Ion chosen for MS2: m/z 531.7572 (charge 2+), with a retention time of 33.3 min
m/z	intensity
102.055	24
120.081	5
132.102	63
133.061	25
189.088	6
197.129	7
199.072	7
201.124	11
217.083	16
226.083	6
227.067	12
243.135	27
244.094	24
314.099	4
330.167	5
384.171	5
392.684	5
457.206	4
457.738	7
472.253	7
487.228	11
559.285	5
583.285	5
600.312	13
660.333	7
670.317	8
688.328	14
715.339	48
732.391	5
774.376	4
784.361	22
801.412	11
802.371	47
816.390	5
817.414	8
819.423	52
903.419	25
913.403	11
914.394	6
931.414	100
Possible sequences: {"DQSRLDSEL": "near certain, 99%"}
Mods: none | Molecular formula: C42H71N13O19 | Mass error: +0.9 ppm | Matched intensity: 84% | Protein match: Keratin, type II cytoskeletal 1 (KRT1, P04264) | Organism: Homo sapiens | Specificity: one end was not made by the enzyme
Fragment ions:
- 931.41: b8
- 132.10: y1
- 819.42: y7
- 715.34: b6
- 802.37: b7
- 243.14: y2-H2O
- 903.42: a8
- 244.09: b2
- 102.06: imm(E)
- 784.36: b7-H2O
- 217.08: internal SE
- 600.31: b5
- 227.07: b2-NH3
- 913.40: b8-H2O
- 801.41: y7-H2O
- 487.23: b4
- 199.07: internal SE-H2O
- 472.25: internal SRLD
- 226.08: b2-H2O
- 189.09: internal SE-CO
- 914.39: b8-NH3
- 392.68: b7-H2O 2+
- 583.29: b5-NH3
- 732.39: y6
- 330.17: y3-H2O
- 457.21: b8-H2O 2+
- 774.38: a7
- 314.10: b3-NH3

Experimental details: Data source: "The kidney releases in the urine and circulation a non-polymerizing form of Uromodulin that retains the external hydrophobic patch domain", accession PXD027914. Taxonomy: Homo sapiens. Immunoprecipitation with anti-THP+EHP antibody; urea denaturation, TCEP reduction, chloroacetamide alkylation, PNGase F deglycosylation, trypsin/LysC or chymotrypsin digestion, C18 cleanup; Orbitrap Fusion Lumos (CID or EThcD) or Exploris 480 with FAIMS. Sample conditions: method: Orbitrap Fusion Lumos, chymotrypsin digest, EThcD. Proteolysis: chymotrypsin. Fragmentation type: HCD.